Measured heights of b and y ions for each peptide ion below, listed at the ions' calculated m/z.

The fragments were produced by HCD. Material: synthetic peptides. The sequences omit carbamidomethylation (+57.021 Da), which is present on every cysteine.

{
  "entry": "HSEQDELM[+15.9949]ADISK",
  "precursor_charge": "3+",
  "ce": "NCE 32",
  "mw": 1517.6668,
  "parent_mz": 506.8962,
  "Mz": [147.113,225.098,234.145,241.603,299.117,340.668,347.229,354.141,363.638,397.210,420.180,462.256,482.199,493.698,533.293,597.226,680.328,726.269,793.412,839.353,922.455,986.388,1037.482,1172.452],
  "y": [0.15,0.26,0.38,0.04,0.04,0.08,0.23,0.13,0.04,0.11,0.03,0.20,0.29,0.02,0.69,0.76,0.82,1.00,0.21,0.24,0.02,0.01,0.01,0.02],
  "ann": ["y_1","b_2","y_2","b_4++","b_5++","y_6++","y_3","b_3","b_6++","y_7++","b_7++","y_4","b_4","b_8++","y_5","b_5","y_6","b_6","y_7","b_7","y_8","b_8","y_9","b_10"]
}

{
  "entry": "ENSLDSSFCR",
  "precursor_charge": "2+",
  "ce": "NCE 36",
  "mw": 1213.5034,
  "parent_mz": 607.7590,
  "Mz": [175.119,244.093,331.125,335.150,482.218,569.250,656.282,771.309,884.393,971.425,1085.468],
  "y": [0.13,0.13,0.07,0.08,0.12,0.22,0.83,1.00,0.23,0.35,0.01],
  "ann": ["y_1","b_2","b_3","y_2","y_3","y_4","y_5","y_6","y_7","y_8","y_9"]
}

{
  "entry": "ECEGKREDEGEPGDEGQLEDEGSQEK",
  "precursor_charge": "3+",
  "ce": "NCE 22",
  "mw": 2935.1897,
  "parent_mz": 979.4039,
  "Mz": [147.113,276.155,290.081,491.246,502.709,548.267,567.230,660.262,677.310,737.299,792.337,794.813,809.347,859.334,887.845,921.380,951.874,966.901,1004.410,1008.416,1034.464,1072.937,1130.451,1133.453,1162.522,1190.474,1219.544,1319.517,1348.586,1617.688],
  "y": [0.04,0.04,0.04,0.04,0.07,0.12,0.05,0.36,0.19,0.04,0.17,0.48,1.00,0.22,0.07,0.23,0.20,0.08,0.13,0.11,0.21,0.06,0.08,0.04,0.03,0.04,0.13,0.40,0.20,0.11],
  "ann": ["y_1","y_2","b_2","y_4","b_8++","y_5","b_9++","b_11++","y_6","b_13++","y_7","b_14++","y_15++","b_15++","b_16++","y_8","b_17++","y_18++","b_8","b_18++","y_9","b_19++","b_20++","b_9","y_10","b_10","y_11","b_11","y_12","y_15"]
}

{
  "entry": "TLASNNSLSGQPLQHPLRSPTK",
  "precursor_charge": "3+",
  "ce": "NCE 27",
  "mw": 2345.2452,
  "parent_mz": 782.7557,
  "Mz": [147.113,215.139,286.176,345.213,373.208,399.745,432.245,468.275,487.251,588.346,601.294,637.372,688.326,729.912,773.428,798.483,801.410,829.970,873.487,930.508,935.542,987.529,1031.045,1066.564,1273.738],
  "y": [0.03,0.89,0.26,0.05,0.07,0.04,0.05,0.04,0.03,0.02,0.03,0.28,0.02,0.31,0.68,0.20,0.02,0.43,0.44,0.30,0.09,0.26,0.70,1.00,0.08],
  "ann": ["y_1","b_2","b_3","y_3","b_4","y_7++","y_4","y_8++","b_5","y_5","b_6","y_11++","b_7","y_13++","y_14++","y_7","b_8","y_15++","y_16++","y_17++","y_8","y_18++","y_19++","y_20++","y_11"]
}

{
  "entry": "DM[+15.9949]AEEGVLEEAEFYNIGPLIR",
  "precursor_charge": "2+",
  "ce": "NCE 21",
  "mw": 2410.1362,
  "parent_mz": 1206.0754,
  "Mz": [175.119,263.070,288.203,334.107,401.287,463.149,498.340,555.361,592.192,649.213,668.445,748.282,782.488,861.366,945.552,975.004,990.408,1039.526,1075.044,1092.620,1119.451,1190.488,1221.663,1292.700,1319.531,1421.742,1466.599,1550.785,1629.662,1663.869,1743.705,1762.937,1819.959,1856.789,1913.811,1949.001],
  "y": [0.14,0.05,0.04,0.04,0.01,0.10,0.39,1.00,0.11,0.07,0.18,0.38,0.36,0.23,0.26,0.01,0.18,0.02,0.03,0.24,0.15,0.16,0.19,0.21,0.14,0.20,0.12,0.21,0.11,0.25,0.04,0.02,0.07,0.21,0.06,0.03],
  "ann": ["y_1","b_2","y_2","b_3","y_3","b_4","y_4","y_5","b_5","b_6","y_6","b_7","y_7","b_8","y_8","y_17++","b_9","y_18++","y_19++","y_9","b_10","b_11","y_10","y_11","b_12","y_12","b_13","y_13","b_14","y_14","b_15","y_15","y_16","b_16","b_17","y_17"]
}

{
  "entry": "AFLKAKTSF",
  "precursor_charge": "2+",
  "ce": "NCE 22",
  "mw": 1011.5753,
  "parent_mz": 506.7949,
  "Mz": [166.086,219.113,253.118,332.197,397.742,424.255,471.276,531.329,553.298,659.424,681.393,760.472,794.477,847.504],
  "y": [0.43,0.90,0.37,0.32,0.98,0.34,0.37,0.20,0.60,0.21,0.97,0.29,1.00,0.14],
  "ann": ["y_1","b_2","y_2","b_3","y_7++","b_8++","y_8++","b_5","y_5","b_6","y_6","b_7","y_7","b_8"]
}

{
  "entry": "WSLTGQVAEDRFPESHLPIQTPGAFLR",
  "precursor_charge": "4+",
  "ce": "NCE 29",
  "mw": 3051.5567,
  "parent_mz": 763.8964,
  "Mz": [175.119,274.119,288.203,330.695,381.219,387.203,435.271,445.248,488.250,545.272,550.317,563.330,606.859,651.987,660.383,694.369,718.904,737.383,761.062,761.430,764.718,794.085,831.952,836.771,855.778,889.461,889.489,920.934,927.156,956.166,977.476,983.536,1002.573,1099.626,1105.571,1141.090,1190.624,1212.710],
  "y": [0.07,0.37,0.02,0.17,0.02,0.04,0.02,0.01,0.05,0.02,0.62,0.05,0.16,0.02,0.51,0.05,0.05,0.05,0.10,0.30,0.04,0.09,0.05,0.04,0.29,0.62,0.62,0.05,0.37,0.31,0.06,0.04,0.07,1.00,0.02,0.04,0.04,0.05],
  "ann": ["y_1","b_2","y_2","y_6++","y_7++","b_3","y_3","y_8++","b_4","b_5","y_10++","y_5","y_11++","b_17+++","y_6","y_18+++","y_13++","y_19+++","y_20+++","y_7","b_20+++","y_21+++","y_15++","y_22+++","y_23+++","y_24+++","y_8","b_16++","y_25+++","y_26+++","b_17++","y_17++","y_9","y_10","y_19++","y_20++","y_21++","y_11"]
}